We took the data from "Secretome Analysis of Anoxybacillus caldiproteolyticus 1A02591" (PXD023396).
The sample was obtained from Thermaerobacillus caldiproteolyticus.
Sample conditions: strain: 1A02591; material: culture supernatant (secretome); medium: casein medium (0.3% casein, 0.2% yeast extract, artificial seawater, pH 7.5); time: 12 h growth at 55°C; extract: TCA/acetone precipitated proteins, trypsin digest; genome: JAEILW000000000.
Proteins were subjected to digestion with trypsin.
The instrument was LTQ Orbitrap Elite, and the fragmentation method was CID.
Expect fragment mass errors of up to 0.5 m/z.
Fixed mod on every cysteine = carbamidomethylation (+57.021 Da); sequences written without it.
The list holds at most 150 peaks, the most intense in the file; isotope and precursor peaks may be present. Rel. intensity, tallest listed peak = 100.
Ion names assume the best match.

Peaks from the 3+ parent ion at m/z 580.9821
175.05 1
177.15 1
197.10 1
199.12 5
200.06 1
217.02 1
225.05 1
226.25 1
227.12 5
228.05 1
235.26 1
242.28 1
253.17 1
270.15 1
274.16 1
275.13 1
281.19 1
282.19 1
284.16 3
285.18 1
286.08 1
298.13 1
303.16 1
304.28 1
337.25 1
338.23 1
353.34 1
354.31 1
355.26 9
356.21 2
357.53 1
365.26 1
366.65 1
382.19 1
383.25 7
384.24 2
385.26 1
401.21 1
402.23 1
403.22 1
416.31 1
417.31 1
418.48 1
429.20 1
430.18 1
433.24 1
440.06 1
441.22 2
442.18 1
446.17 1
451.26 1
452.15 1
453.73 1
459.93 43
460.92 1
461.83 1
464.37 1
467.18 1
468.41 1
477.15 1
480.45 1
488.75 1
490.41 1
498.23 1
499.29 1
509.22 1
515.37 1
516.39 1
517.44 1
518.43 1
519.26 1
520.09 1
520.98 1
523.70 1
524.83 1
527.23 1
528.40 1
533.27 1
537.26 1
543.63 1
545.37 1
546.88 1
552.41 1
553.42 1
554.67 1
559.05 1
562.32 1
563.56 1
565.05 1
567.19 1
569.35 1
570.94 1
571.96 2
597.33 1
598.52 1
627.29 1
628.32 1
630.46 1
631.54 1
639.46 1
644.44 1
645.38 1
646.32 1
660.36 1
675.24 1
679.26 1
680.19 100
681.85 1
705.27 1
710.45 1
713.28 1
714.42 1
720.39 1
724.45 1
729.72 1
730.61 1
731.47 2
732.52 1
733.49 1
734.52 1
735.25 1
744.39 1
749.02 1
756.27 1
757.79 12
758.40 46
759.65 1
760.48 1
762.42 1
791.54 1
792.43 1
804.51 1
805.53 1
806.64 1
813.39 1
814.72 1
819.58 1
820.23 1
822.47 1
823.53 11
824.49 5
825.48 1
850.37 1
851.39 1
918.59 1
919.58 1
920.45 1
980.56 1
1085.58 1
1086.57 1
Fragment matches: 459.93 = y7++, 680.19 = y11++, 757.79 = y13++, 227.12 = b2, 284.16 = b3, 383.25 = b4, 823.53 = b8, 199.12 = a2, 384.24 = b4 iso1, 824.49 = b8 iso1
Rank 1: LIGVPVEDPRFDEVR
Estimated confidence: highly likely, 90%
Monoisotopic mass: 1739.9206 Da | Precursor mass error: +2.2 ppm | Bonds covered: 4 of 14 | Source protein: Inorganic pyrophosphatase (ppa, A0A7V9Z377) | Observed mass: 1739.924 Da | Order not shown by the fragments: P5-D8, P9-R15